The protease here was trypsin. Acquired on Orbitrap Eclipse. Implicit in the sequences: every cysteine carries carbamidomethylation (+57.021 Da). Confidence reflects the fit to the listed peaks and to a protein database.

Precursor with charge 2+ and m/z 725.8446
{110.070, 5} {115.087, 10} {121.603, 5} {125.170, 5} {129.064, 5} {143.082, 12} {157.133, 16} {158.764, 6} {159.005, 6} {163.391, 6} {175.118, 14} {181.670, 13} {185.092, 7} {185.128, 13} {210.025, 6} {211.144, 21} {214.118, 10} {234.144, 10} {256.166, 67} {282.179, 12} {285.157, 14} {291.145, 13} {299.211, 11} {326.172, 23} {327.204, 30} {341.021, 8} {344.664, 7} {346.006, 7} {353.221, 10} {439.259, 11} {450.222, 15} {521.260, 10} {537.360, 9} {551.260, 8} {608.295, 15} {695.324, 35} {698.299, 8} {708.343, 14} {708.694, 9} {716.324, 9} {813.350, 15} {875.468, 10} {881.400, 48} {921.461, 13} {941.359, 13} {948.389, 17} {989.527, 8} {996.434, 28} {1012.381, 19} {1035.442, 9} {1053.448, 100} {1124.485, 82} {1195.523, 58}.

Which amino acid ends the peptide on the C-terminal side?
Lysine, K.

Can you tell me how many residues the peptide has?
Residues: 15.

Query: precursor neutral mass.
It is 1449.675 Da, since (m/z − 1.00728) × 2 gives that value.

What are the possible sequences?
AALAAGDWSSASESK, 99%

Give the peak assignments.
[(115.087, "a2"), (129.064, "internal AG"), (143.082, "b2"), (157.133, "internal AL-CO"), (185.128, "internal AL"), (234.144, "y2"), (256.166, "b3"), (299.211, "a4"), (327.204, "b4"), (450.222, "y4"), (521.260, "y5"), (608.295, "y6"), (695.324, "y7"), (881.400, "y8"), (996.434, "y9"), (1035.442, "y10-H2O"), (1053.448, "y10"), (1124.485, "y11"), (1195.523, "y12")]

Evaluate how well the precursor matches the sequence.
Referenced to the computed m/z of 725.8441, the error is +0.7 ppm.

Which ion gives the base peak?
The ion at m/z 1053.448 is y10, corresponding to the last 10 residues (GDWSSASESK), charge 1+.

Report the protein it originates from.
NAD-capped RNA hydrolase NudC (nudC, P9WIX5), residues 278 to 292.

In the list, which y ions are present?
y2, y4, y5, y6, y7, y8, y9, y10, y11 and y12.